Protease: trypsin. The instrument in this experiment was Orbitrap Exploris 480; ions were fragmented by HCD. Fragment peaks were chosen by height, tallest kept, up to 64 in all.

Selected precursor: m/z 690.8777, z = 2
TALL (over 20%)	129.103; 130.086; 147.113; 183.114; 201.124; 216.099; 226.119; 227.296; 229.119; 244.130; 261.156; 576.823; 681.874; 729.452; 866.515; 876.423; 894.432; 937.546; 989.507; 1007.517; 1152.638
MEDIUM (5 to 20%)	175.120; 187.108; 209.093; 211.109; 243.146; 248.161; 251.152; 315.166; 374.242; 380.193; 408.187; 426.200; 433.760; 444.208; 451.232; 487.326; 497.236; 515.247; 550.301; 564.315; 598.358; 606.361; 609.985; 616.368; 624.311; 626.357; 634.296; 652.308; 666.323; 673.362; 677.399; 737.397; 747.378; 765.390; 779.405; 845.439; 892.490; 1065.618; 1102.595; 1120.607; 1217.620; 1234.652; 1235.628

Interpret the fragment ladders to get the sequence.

For precursor m/z 690.8777 and charge 2+: neutral mass 1379.741 Da.

y fragments, read from the C-terminus, starting with one water and one proton (19.018):
y1 147.113: +128.095 = K
y2 261.156: +114.043 = N
y3 374.242: +113.086 = L/I
y4 487.326: +113.084 = L/I
y5 616.368: +129.042 = E
y6 729.452: +113.084 = L/I
y7 866.515: +137.063 = H
y8 937.546: +71.031 = A
y9 1065.618: +128.072 = Q
y10 1152.638: +87.020 = S
What is left from the last y ion to MH+: 228.11 = possibly D + L/I, or E + V, or M + P (order not shown)

From a start of one proton (1.007), the b ions read from the N-terminal end:
b2 229.119: +228.112 = possibly D + L/I, or E + V, or M + P (order not shown)
b4 444.208: +215.089 = possibly N + T, or Q + S (order not shown)
b5 515.247: +71.039 = A
b6 652.308: +137.061 = H
b7 765.390: +113.082 = L/I
b8 894.432: +129.042 = E
b9 1007.517: +113.085 = L/I
b10 1120.607: +113.090 = L/I
b11 1234.652: +114.045 = N
From the final b ion to the whole peptide (MH+ minus water): 128.09 = K

Putting the steps together: {228.112}SQAHLELLNK. This is not a full sequence. L = Leu or Ile.

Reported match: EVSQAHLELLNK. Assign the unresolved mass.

228.112: EV, 228.111 by calculation
Total: 1379.741 Da calculated, 1379.741 Da from the precursor.

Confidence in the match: 0.99
What each peak is: y1-H2O+ (129.103), y1-NH3+ (130.086), y1+ (147.113), int. VS (187.108), a2+ (201.124), b2-H2O+ (211.109), int. SQ (216.099), b2+ (229.119), y2-H2O+ (243.146), y2-NH3+ (244.130), int. HL (251.152), y2+ (261.156), int. VSQ (315.166), y3+ (374.242), int. HLE (380.193), b4-H2O+ (426.200), y7++ (433.760), b4+ (444.208), int. AHLE (451.232), y4+ (487.326), b5-H2O+ (497.236), b5+ (515.247), y10++ (576.823), y5-H2O+ (598.358), y5+ (616.368), a6+ (624.311), y11++ (626.357), b6-H2O+ (634.296), b6+ (652.308), prec-H2O++ (681.874), y6+ (729.452), a7+ (737.397), b7-H2O+ (747.378), b7+ (765.390), y7+ (866.515), b8-H2O+ (876.423), b8+ (894.432), y8+ (937.546), b9-H2O+ (989.507), b9+ (1007.517), y9+ (1065.618), b10-H2O+ (1102.595), b10+ (1120.607), y10+ (1152.638), b11-NH3+ (1217.620), b11+ (1234.652)